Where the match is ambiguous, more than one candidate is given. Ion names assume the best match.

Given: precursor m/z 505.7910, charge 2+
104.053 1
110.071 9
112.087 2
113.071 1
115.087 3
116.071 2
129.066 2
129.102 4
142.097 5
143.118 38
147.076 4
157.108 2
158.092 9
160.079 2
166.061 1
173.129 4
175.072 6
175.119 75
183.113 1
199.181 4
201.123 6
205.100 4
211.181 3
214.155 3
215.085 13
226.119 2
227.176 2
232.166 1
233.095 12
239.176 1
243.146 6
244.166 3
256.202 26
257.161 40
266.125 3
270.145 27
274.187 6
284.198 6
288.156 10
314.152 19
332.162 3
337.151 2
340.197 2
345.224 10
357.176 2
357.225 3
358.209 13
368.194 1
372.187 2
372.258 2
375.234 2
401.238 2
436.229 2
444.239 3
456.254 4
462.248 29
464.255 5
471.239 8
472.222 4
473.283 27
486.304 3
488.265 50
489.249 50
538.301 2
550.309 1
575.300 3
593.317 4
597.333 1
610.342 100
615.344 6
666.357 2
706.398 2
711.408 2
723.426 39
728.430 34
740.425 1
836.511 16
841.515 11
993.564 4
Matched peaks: [(110.07, "imm(H)"), (112.09, "imm(R-NH3)"), (147.08, "a2+"), (157.11, "y1-H2O+"), (158.09, "y1-NH3+"), (173.13, "SL-CO internal"), (175.07, "b2+"), (175.12, "y1+"), (183.11, "SL-H2O internal"), (199.18, "LI-CO internal"), (201.12, "SL internal"), (227.18, "LI internal"), (266.13, "HQ internal"), (270.15, "b3-H2O+"), (288.16, "b3+"), (345.22, "y3+"), (401.24, "b4+"), (436.23, "IHQG internal"), (456.25, "y4-NH3+"), (473.28, "y4+"), (538.30, "b5+"), (593.32, "y5-NH3+"), (610.34, "y5+"), (666.36, "b6+"), (706.40, "y6-NH3+"), (723.43, "y6+"), (836.51, "y7+")]
Hits:
- SSLIHQGIR (confidence 0.99)
Modifications: none; Molecular formula: C43H75N15O13; Calculated mass: 1009.5669 Da; Mass error: +0.6 ppm; Intensity explained: 45%; Cleavages seen: 6 of 8

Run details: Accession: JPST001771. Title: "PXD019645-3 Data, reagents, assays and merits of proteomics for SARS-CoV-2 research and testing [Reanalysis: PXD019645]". Sample details: material: cells. Proteins were subjected to digestion with trypsin. Spectra from Orbitrap Fusion Lumos.